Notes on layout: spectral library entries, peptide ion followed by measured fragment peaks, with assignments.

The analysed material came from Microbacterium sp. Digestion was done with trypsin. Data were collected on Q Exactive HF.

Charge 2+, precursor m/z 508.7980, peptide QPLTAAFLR
72.081 0.63
74.061 0.06 (immonium T)
83.061 0.05
84.045 0.24 (immonium Q-NH3)
84.081 0.11
86.091 0.05
86.097 0.99 (immonium L/I)
87.056 0.06
101.071 0.11 (a1)
102.055 0.14
107.049 0.05
110.071 0.89
112.087 0.05 (immonium R-NH3)
119.050 0.05
120.081 0.82 (immonium F)
129.102 0.13
136.076 1.00
143.118 0.03
147.113 0.05
152.106 0.03
158.092 0.04 (y1-NH3)
159.092 0.07
159.113 0.17
173.092 0.14
175.119 0.30 (y1)
183.113 0.03
187.144 0.04
197.129 0.04
201.086 0.04
201.122 0.04
207.087 0.06
208.108 0.14 (b2-H2O)
209.091 0.05 (b2-NH3)
215.139 0.04
217.135 0.03
252.108 0.25
331.150 0.04
349.159 0.04
405.212 0.03
468.235 0.04
506.308 0.06 (y4)
577.349 0.10 (y5)
587.359 0.04
678.393 0.11 (y6)
791.475 0.09 (y7)
857.429 0.05
Estimated confidence: very high

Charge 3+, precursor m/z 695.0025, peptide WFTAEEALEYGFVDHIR
144.080 0.07
145.097 0.13 (internal TA-CO)
155.081 0.05 (internal TA-H2O)
157.134 0.07 (internal AL-CO)
159.092 1.00 (immonium W)
170.060 0.35
173.092 0.33 (internal TA)
175.119 0.28 (y1)
177.102 0.07
185.129 0.07 (internal AL)
187.087 0.09
200.140 0.08
201.087 0.24 (internal AE)
215.139 0.04 (internal LE-CO)
231.113 0.06
232.113 0.09
234.128 0.62
241.081 0.06 (internal EE-H2O)
243.134 0.12 (internal LE)
244.112 0.25
259.092 0.15 (internal EE)
261.139 0.19
275.102 0.05
284.125 0.08 (internal TAE-H2O)
288.202 0.13 (y2)
289.134 0.75
302.134 0.12 (internal TAE)
306.161 0.65 (a2)
312.119 0.09 (internal AEE-H2O)
314.171 0.06 (internal EAL)
317.128 0.14
330.130 0.25 (internal AEE)
334.155 0.16 (b2)
346.154 0.06
374.150 0.08
397.209 0.04
400.165 0.07
401.168 0.09 (internal AEEA)
413.167 0.08
417.192 0.04 (b3-H2O)
418.176 0.07
425.204 0.05
425.262 0.58 (y3)
431.177 0.08 (internal TAEE)
435.202 0.06 (b3)
443.212 0.05 (internal EEAL)
484.206 0.08
502.218 0.09
540.290 0.30 (y4)
572.250 0.05
615.297 0.04
618.258 0.07
639.359 0.28 (y5)
747.311 0.07
786.425 0.20 (y6)
818.344 0.08
843.448 0.71 (y7)
1006.511 0.63 (y8)
1117.551 0.09 (y9-H2O)
1135.554 0.45 (y9)
1248.641 0.20 (y10)
1319.683 0.14 (y11)
1448.711 0.05 (y12)
1449.720 0.05 (y12 M+1)
Estimated confidence: very high